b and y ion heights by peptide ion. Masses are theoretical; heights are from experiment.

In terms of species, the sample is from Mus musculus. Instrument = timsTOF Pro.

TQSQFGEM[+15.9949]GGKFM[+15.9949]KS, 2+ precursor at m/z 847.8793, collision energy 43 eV
317.146 44 b3
381.180 100 y3
445.204 32 b4
528.249 47 y4
592.273 35 b5
649.294 57 b6
656.344 89 y5
770.387 53 y7
917.422 74 y8
1046.464 56 y9
1103.486 23 y10

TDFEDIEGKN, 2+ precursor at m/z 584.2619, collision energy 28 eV
318.177 37 y3
364.150 34 b3
447.220 64 y4
493.193 42 b4
560.304 27 y5
608.220 42 b5
675.331 42 y6
721.304 44 b6
804.373 50 y7
850.346 32 b7
907.368 19 b8
951.442 100 y8
1035.463 29 b9
1066.469 34 y9

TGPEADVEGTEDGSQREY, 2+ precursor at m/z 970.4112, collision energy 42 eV
385.172 32 b4
456.209 74 b5
467.225 100 y3
571.236 79 b6
595.283 24 y4
670.304 38 b7
682.315 63 y5
739.337 88 y6
799.347 61 b8
854.364 43 y7
856.368 35 b9
957.416 60 b10
983.406 56 y8
1084.454 10 y9

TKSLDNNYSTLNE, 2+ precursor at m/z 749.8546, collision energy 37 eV
317.182 9 b3
375.187 54 y3
430.266 30 b4
476.235 48 y4
545.293 62 b5
563.267 67 y5
659.336 47 b6
726.330 3 y6
773.379 62 b7
840.373 33 y7
936.442 100 b8
954.416 14 y8
1023.474 82 b9
1069.443 10 y9

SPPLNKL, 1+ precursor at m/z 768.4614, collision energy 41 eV
374.240 75 y3
395.229 63 b4
487.324 19 y4
509.272 62 b5
584.377 45 y5
637.367 56 b6
681.429 100 y6

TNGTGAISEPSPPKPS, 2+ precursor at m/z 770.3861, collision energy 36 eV
374.167 100 b4
428.250 21 y4
431.188 80 b5
502.226 28 b6
525.303 47 y5
612.335 66 y6
615.310 59 b7
709.388 20 y7
831.384 21 b9
838.430 42 y8
925.463 40 y9
1038.547 44 y10

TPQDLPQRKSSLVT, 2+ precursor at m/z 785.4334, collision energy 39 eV
442.193 63 b4
555.277 100 b5
634.377 24 y6
790.478 10 y7
936.490 62 b8
1015.589 58 y9
1064.585 54 b9

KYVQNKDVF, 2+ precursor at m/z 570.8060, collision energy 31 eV
391.234 89 b3
508.277 100 y4
519.293 91 b4
622.320 92 y5
633.336 100 b5
750.378 80 y6
761.430 68 b6
849.446 64 y7
876.457 73 b7
975.526 55 b8
1012.510 42 y8

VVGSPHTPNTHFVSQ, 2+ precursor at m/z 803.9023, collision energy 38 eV
343.198 36 b4
440.250 65 b5
480.245 97 y4
577.309 67 b6
617.304 42 y5
678.357 70 b7
718.352 62 y6
889.453 36 b9
929.448 49 y8
990.500 31 b10
1030.495 100 y9

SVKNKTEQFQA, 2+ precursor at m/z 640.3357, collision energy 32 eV
365.182 53 y3
429.246 87 b4
493.241 71 y4
557.341 47 b5
658.388 71 b6
723.331 49 y6
787.431 28 b7
851.426 13 y7
915.489 44 b8
965.469 56 y8
1062.558 100 b9
1093.564 40 y9

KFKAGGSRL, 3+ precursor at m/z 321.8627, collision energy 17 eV
375.235 43 y3
404.266 42 b3
418.243 88 y8++
432.257 27 y4
475.303 71 b4
489.278 73 y5
560.315 100 y6
688.410 35 y7

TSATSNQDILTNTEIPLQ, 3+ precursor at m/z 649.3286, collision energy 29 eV
357.213 57 y3
361.172 52 b4
470.297 57 y4
562.247 82 b6
690.305 49 b7
700.388 45 y6
805.332 100 b8
918.416 66 b9
1031.500 60 b10